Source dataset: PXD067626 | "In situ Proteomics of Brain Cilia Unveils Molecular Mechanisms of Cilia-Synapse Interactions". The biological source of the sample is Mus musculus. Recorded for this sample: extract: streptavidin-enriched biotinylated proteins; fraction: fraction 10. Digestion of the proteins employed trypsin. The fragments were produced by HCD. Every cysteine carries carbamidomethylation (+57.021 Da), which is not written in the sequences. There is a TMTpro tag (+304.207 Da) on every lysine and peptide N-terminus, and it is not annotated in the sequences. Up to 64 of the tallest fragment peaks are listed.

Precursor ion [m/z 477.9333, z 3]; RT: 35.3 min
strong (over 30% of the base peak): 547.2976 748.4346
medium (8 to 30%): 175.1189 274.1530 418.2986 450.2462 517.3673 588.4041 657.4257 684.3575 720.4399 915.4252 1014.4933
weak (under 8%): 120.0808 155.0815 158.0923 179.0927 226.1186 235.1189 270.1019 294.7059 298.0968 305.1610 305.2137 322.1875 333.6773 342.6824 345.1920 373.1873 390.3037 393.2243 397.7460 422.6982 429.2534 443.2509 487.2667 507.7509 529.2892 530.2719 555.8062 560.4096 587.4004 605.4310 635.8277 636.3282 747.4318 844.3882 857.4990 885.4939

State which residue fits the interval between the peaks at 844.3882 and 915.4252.
The separation is 71.0370, consistent with alanine (A) at residue mass 71.0371.

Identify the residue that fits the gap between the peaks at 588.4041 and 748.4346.
Here the gap is 160.0305, a match for cysteine (C) with carbamidomethylation with its residue mass of 160.0306.

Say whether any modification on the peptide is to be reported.
Nope.

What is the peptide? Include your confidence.
LVACHPGAFR - 99%

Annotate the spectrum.
mz,ion
175.1189,y1
322.1875,y2
393.2243,y3
450.2462,y4
547.2976,y5
274.1530,y5^2
684.3575,y6
342.6824,y6^2
844.3882,y7
422.6982,y7^2
915.4252,y8
1014.4933,y9
507.7509,y9^2
418.2986,b1
517.3673,b2
588.4041,b3
748.4346,b4
885.4939,b5
443.2509,b5^2
555.8062,b8^2
158.0923,y1-NH3
305.1610,y2-NH3
530.2719,y5-NH3
390.3037,a1
560.4096,a3
720.4399,a4
857.4990,a5
155.0815,internal-PG
226.1186,internal-PGA
235.1189,internal-HP
270.1019,internal-CH-CO
298.0968,internal-CH
373.1873,internal-PGAF
120.0808,immonium F
305.2137,intact tag

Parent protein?
RasGAP-activating-like protein 1 (Rasal1, Q9Z268), residues 678 to 687.

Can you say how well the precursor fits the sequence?
The theoretical m/z is 477.9332, which gives an error of +0.2 ppm.

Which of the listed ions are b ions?
b1, b2, b3, b4, b5 and b8.

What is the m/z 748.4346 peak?
m/z 748.4346 is b4: the first 4 residues (LVAC), charge 1+.